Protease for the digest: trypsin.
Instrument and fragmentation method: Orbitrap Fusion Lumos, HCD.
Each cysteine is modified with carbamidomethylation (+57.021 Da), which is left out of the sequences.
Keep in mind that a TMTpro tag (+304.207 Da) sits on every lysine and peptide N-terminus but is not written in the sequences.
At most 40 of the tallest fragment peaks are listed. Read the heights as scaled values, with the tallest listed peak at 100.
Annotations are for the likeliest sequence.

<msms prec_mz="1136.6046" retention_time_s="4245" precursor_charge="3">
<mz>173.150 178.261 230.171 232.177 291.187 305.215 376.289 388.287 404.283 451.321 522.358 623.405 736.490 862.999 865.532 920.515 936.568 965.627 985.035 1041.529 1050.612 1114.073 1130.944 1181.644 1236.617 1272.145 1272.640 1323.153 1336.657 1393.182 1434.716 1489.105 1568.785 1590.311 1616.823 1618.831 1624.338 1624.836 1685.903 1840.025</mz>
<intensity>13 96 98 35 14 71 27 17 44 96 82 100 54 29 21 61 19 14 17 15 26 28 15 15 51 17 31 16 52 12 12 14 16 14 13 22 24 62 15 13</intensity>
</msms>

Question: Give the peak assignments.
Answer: y1 (451.321); y2 (522.358); y3 (623.405); y4 (736.490); y5 (865.532); y6 (936.568); y7 (1050.612); y8 (1181.644); y11 (1568.785); y15²⁺ (1041.529); b1 (404.283); b3 (965.627); b9²⁺ (862.999); b10 (1840.025); b10²⁺ (920.515); b11²⁺ (985.035); b13²⁺ (1114.073); b15²⁺ (1236.617); b16²⁺ (1272.145); b17²⁺ (1336.657); b19-H2O²⁺ (1434.716); a1 (376.289); cleaved tag (305.215); b16²⁺ M+1 (1272.640)

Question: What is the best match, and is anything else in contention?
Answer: VKEMTERLEDEEEMNAELTAK
Chance of being right: 99%
Runners-up: n/a

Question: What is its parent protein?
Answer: Myosin-6 (Myh6, Q02566), residues 921 to 941 (shared; other genes: 1).

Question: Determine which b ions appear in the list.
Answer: b1, b3, b9, b10, b11, b13, b15, b16 and b17.